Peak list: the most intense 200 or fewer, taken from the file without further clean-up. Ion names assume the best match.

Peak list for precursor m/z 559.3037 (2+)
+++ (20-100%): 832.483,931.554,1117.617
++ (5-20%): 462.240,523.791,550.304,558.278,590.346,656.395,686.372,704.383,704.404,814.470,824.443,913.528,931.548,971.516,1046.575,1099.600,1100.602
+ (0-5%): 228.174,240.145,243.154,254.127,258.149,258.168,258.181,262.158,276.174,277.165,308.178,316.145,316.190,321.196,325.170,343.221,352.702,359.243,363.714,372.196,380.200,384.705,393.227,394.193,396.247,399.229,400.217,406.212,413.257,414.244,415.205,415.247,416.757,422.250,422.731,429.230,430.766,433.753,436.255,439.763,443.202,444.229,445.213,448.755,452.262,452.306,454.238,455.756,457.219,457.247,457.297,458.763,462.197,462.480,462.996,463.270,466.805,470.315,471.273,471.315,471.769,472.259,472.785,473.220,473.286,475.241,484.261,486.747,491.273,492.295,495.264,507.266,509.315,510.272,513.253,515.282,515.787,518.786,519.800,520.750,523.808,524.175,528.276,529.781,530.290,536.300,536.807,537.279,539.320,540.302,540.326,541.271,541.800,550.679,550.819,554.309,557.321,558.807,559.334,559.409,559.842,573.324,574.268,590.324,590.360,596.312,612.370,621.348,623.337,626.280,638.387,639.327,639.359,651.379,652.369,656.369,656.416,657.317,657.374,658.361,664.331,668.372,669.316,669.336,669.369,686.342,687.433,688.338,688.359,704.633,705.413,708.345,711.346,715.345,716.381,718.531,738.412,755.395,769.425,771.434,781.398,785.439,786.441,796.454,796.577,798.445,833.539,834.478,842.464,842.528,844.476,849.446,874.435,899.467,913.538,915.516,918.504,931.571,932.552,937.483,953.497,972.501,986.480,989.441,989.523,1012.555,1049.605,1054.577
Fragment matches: 462.240 y3; 704.383 y5; 832.483 y6; 931.548 y7; 1046.575 y8; 523.791 y8++; 414.244 b4; 842.464 b7; 971.516 b8; 444.229 y3-H2O; 445.213 y3-NH3; 686.372 y5-H2O; 814.470 y6-H2O; 913.528 y7-H2O; 515.282 y8-NH3++; 510.272 b5-H2O; 639.359 b6-NH3; 824.443 b7-H2O; 953.497 b8-H2O; 258.149 a3; 550.304 prec-H2O++; 1117.617 prec; 429.230 NKW internal; 457.247 DVKN internal; 470.315 VKNK internal; 558.278 NKWE internal; 415.247 b4 13C; 932.552 y7 13C
Peptide: ADVKNKWEK [near certain]
Formula: C50H80N14O15 | Precursor error: +0.1 ppm | Measured neutral mass: 1116.593 Da

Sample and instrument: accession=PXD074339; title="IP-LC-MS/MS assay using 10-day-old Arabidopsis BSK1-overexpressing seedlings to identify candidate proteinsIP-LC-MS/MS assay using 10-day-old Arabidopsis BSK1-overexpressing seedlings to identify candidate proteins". Biological source: Arabidopsis thaliana. Experimental condition: material: seedlings; time: 10 days; extract: anti-GFP immunoprecipitation. Cleaved with trypsin. Run on timsTOF Pro, fragmented with CID.